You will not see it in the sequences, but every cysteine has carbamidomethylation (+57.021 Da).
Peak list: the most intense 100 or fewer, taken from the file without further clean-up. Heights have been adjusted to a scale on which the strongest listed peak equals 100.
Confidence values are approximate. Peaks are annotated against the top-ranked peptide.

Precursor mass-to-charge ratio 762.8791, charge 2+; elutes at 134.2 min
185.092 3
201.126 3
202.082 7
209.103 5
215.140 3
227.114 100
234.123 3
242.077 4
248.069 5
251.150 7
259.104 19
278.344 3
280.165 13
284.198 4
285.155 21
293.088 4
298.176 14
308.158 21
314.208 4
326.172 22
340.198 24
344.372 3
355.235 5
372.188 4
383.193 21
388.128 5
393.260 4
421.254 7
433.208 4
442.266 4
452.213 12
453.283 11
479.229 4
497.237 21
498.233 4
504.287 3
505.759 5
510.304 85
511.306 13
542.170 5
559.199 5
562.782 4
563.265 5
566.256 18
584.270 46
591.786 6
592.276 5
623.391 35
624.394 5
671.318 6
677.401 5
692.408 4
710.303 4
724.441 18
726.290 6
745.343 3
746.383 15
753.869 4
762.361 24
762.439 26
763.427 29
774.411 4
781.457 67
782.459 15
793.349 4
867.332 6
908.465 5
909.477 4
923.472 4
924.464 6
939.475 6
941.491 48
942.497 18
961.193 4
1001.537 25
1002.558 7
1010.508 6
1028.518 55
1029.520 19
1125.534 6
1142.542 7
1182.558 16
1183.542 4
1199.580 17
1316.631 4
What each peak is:
m/z 227.114: y2
m/z 340.198: y3
m/z 453.283: y4
m/z 510.304: y5
m/z 623.391: y6
m/z 724.441: y7
m/z 781.457: y8
m/z 941.491: y9
m/z 1028.518: y10
m/z 1199.580: y12
m/z 326.172: b3
m/z 383.193: b4
m/z 497.237: b5
m/z 584.270: b6
m/z 209.103: y2-H2O
m/z 923.472: y9-H2O
m/z 1010.508: y10-H2O
m/z 505.759: y10-H2O++
m/z 1125.534: y11-NH3
m/z 562.782: y11-H2O++
m/z 563.265: y11-NH3++
m/z 1182.558: y12-NH3
m/z 591.786: y12-NH3++
m/z 308.158: b3-H2O
m/z 479.229: b5-H2O
m/z 566.256: b6-H2O
m/z 726.290: b7-H2O
m/z 185.092: a2
m/z 298.176: a3
m/z 753.869: precursor-H2O++
m/z 202.082: internal NS
m/z 215.140: internal TI
m/z 248.069: internal SC
m/z 251.150: internal IH
m/z 259.104: internal GNS
m/z 284.198: internal IGL
m/z 285.155: internal IGN
m/z 372.188: internal IGNS
m/z 421.254: internal GLIH
m/z 511.306: y5 M+1
m/z 624.394: y6 M+1
m/z 782.459: y8 M+1
m/z 942.497: y9 M+1
m/z 1029.520: y10 M+1
Leading candidate: [Gln->pyro-Glu]-QTIGNSCGTIGLIHA
Conf.: very high, 99%
Formula: C64H105N19O22S
Theoretical neutral mass: 1523.7402 Da
Mass error: +2.2 ppm
Protein match: Ubiquitin carboxyl-terminal hydrolase isozyme L1 (UCHL1, P09936)
Species: Homo sapiens
Order not fixed by the main ion series: Q1-I3, H14-A15

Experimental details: Origin (species): Homo sapiens. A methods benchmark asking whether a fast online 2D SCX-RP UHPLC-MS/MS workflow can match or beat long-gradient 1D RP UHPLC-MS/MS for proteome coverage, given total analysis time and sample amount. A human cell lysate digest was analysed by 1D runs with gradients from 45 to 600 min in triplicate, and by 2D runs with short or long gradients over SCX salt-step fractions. Conditions of this sample: run type: fraction series; material: cell lysate tryptic digest; method: 2D SCX-RP UHPLC-MS/MS, long gradients; fraction: SCX flow-through. The experiment used HCD for fragmentation.